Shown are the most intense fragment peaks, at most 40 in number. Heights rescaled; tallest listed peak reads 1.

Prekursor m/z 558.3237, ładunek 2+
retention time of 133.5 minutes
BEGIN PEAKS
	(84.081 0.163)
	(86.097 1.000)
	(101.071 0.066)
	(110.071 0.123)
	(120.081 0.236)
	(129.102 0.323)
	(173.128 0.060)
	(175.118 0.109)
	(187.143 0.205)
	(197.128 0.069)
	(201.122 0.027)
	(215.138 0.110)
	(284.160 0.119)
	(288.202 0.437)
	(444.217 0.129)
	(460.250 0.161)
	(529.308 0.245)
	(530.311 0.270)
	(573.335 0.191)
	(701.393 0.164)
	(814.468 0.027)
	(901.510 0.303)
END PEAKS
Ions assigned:
y1+ +R 175.12
y2+ +I 288.20
y4+ +GD 460.25
y5+ +L 573.34
y6+ +Q 701.39
y7+ +L 814.47
y8+ +S 901.51
b2+ +LT 215.14
b2-H2O+ 197.13
b3-H2O+ 284.16
a2+ 187.14
int SL-CO 173.13
int SL 201.12
imm L/I 86.10
imm Q 101.07
Rank 1: LTSLQLGDIR (confidence 99%)
PTMs: none; Chemical formula: C48H86N14O16; Calculated mass: 1114.6346 Da; Backbone bonds with an ion: 7 of 9; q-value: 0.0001; Organism: Pseudomonas putida; Residues the ladder does not order: L1-T2, G7-D8

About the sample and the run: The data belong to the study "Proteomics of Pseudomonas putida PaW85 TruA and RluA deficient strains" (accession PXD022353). Origin (species): Pseudomonas putida KT2440. Conditions of this sample: strain: PaW85 (KT2440 isogenic); material: whole cells; genotype: wild type; medium: M9 glucose + casamino acids; time: mid-log phase. Digest: trypsin. MS instrument: LTQ Orbitrap XL.